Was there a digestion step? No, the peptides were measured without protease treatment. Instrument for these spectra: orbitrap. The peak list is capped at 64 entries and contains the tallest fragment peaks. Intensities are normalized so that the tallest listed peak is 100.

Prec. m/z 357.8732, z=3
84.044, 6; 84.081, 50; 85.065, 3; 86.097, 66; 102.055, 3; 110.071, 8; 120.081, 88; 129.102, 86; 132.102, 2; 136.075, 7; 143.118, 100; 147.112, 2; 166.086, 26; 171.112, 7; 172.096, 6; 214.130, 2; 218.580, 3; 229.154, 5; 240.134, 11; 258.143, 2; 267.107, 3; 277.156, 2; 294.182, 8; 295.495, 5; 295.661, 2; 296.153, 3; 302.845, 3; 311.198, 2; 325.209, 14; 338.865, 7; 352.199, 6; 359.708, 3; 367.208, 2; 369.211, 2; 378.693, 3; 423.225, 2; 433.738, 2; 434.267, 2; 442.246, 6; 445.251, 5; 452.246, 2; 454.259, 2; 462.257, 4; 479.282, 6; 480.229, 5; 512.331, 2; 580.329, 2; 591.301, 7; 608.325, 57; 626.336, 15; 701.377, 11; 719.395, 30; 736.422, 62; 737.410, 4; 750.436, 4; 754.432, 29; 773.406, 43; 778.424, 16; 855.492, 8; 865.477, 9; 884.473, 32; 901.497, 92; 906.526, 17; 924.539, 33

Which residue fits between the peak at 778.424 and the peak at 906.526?
A gap of 128.102 fits lysine (K), residue mass 128.095.

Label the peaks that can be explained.
a2 at 143.118, y7 at 901.497, imm. F at 120.081, imm. L/I at 86.097, imm. K-NH3 at 84.081, y6 at 773.406, y7-NH3 at 884.473, y1 at 166.086, b8 at 906.526, b7 at 778.424, EK-H2O internal at 240.134, imm. H at 110.071, y2 at 294.182, b2 at 171.112, y8+++ at 338.865, KGRH internal at 479.282, y7-H2O++ at 442.246, precursor-NH3+++ at 352.199, imm. E-H2O at 84.044, GRHE internal at 480.229, b8-NH3++ at 445.251, a7 at 750.436, imm. E at 102.055, HE internal at 267.107, y6-NH3++ at 378.693, GR internal at 214.130, b5 at 512.331, y3 at 423.225, y2-NH3 at 277.156, EK internal at 258.143

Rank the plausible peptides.
#1 GLKGRHEKF (0.99)